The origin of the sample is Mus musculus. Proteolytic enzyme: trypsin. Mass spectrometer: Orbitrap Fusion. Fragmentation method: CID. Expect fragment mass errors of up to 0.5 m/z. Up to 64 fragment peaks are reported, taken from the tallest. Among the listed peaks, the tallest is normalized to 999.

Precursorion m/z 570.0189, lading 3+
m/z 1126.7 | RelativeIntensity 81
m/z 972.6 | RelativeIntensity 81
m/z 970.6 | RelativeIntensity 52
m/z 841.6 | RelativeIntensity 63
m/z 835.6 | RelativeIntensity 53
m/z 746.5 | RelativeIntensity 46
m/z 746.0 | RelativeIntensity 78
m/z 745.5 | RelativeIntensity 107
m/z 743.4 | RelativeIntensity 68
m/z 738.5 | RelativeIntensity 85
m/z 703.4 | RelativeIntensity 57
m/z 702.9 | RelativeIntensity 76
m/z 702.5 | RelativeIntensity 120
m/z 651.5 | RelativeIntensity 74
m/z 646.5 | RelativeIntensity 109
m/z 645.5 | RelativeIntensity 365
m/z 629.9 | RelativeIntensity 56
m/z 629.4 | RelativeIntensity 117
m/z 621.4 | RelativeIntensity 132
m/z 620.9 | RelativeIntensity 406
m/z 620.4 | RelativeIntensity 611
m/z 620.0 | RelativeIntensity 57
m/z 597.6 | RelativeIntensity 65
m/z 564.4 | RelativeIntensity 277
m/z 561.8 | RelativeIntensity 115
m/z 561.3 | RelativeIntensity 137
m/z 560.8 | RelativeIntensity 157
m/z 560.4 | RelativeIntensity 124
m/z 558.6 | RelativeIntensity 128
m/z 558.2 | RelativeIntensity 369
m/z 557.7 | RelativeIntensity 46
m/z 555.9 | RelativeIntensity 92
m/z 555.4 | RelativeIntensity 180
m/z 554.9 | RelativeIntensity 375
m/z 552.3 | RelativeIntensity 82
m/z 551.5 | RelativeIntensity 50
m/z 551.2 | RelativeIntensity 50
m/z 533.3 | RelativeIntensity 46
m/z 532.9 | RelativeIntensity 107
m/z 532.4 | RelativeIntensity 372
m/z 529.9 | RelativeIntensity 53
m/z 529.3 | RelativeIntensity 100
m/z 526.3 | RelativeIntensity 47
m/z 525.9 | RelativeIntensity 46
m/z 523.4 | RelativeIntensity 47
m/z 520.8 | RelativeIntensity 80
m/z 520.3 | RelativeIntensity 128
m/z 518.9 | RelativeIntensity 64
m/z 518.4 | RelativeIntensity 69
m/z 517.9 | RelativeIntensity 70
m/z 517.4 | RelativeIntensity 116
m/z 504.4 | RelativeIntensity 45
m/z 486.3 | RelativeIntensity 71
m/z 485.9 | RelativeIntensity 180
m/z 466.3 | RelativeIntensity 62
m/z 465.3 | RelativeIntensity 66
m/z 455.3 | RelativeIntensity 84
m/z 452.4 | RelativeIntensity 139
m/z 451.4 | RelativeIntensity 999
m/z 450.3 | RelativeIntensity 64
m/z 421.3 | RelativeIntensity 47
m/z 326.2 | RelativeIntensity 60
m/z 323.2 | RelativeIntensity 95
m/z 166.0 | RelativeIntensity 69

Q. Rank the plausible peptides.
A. (+304.21)-NILPVESSLK(+304.21) (prob. 0.99)

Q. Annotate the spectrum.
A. y3^2 at 326.2, b5^2 at 421.3, y1 at 451.4, y1 iso1 at 452.4, b6^2 at 485.9, a2 at 504.4, b7-H2O^2 at 520.3, y7-H2O^2 at 523.4, b7^2 at 529.3, b2 or y7^2 at 532.4, y2 at 564.4, b9-H2O^2 at 620.4, b9^2 at 629.4, b3 or y9^2 at 645.5, y3 at 651.5, y4 at 738.5, b5 at 841.6, b6 at 970.6, b8-H2O at 1126.7